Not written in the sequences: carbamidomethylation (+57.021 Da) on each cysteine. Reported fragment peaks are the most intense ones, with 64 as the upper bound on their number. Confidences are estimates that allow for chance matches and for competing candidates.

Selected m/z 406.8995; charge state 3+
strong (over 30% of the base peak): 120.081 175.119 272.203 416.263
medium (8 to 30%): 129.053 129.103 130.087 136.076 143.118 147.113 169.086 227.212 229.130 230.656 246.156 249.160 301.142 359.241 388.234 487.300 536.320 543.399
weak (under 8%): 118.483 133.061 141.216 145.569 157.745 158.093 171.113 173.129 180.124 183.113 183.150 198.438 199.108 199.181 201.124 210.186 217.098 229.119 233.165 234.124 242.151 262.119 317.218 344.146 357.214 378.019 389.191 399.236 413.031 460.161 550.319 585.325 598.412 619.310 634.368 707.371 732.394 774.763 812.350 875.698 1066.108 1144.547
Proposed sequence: LKDLDFAGLAR, 99%
Mods: none
Monoisotopic mass: 1217.6768 Da
Share of listed intensity explained: 52%
Backbone bonds with an ion: 7 of 10
Source protein: ATP-dependent RNA helicase DDX55 (Ddx55, Q6ZPL9)
Protein positions: 443-453
Species: Mus musculus
Stretches of unproven order: L1-D3, L4-D5
Fragment annotation: y1 = 175.119, y2 = 246.156, y3 = 359.241, y3^2 = 180.124, y4 = 416.263, y5 = 487.300, y6 = 634.368, b3 = 357.214, b5 = 585.325, b6 = 732.394, y1-NH3 = 158.093, y2-NH3 = 229.130, y4-NH3 = 399.236, GL-CO internal = 143.118, GL internal = 171.113, DL-CO internal = 201.124, DL internal = 229.119, AGL internal = 242.151, DLD internal = 344.146, imm. F = 120.081

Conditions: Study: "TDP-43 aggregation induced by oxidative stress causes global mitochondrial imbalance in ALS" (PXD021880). In terms of species, the sample is from Mus musculus. Tryptic digests of cells analysed on EASY-nLC 1000 coupled to Q Exactive HF, positive nanoESI, data-dependent top-20 HCD, MS1 120000 resolution, m/z 300-1800; searched with MaxQuant/Andromeda. The protein sample was treated with trypsin for digestion. Spectra were acquired on Q Exactive HF. Fragments with a clear isotope pattern were recalculated as singly charged ions.